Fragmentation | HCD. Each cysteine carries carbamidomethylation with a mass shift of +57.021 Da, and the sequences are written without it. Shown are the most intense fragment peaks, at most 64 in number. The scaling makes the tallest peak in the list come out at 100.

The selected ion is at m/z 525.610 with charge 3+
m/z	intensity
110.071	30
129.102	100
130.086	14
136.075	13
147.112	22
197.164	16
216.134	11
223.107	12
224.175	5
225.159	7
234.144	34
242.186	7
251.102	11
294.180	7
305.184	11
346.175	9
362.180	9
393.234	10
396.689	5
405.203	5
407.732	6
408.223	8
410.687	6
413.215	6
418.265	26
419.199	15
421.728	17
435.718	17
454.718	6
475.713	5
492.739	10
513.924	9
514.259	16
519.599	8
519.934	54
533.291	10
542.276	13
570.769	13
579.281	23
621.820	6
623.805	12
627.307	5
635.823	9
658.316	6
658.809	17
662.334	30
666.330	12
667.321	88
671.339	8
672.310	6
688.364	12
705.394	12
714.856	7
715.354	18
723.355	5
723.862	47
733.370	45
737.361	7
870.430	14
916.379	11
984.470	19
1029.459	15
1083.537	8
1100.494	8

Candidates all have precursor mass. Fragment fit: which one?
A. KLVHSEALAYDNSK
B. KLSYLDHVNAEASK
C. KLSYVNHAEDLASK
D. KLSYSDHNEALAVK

C, which is KLSYVNHAEDLASK.

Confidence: 99%
Marked peaks: {"110.071": "immonium H", "129.102": "y1-H2O", "130.086": "y1-NH3", "136.075": "immonium Y", "147.112": "y1", "216.134": "y2-H2O", "223.107": "int SY-CO", "224.175": "b2-H2O", "225.159": "b2-NH3", "234.144": "y2", "242.186": "b2", "251.102": "int SY", "305.184": "y3", "413.215": "b7-NH3 2+", "418.265": "y4", "421.728": "b7 2+", "435.718": "y8 2+", "492.739": "y9 2+", "519.934": "parent-NH3 3+", "533.291": "y5", "542.276": "y10 2+", "570.769": "b10-NH3 2+", "579.281": "b10 2+", "623.805": "y11 2+", "627.307": "b11-NH3 2+", "635.823": "b11 2+", "658.316": "y12-H2O 2+", "658.809": "y12-NH3 2+", "662.334": "y6", "667.321": "y12 2+", "671.339": "b12 2+", "688.364": "b6-NH3", "705.394": "b6", "714.856": "b13 2+", "715.354": "y7-H2O", "723.862": "y13 2+", "733.370": "y7", "870.430": "y8", "984.470": "y9", "1083.537": "y10"}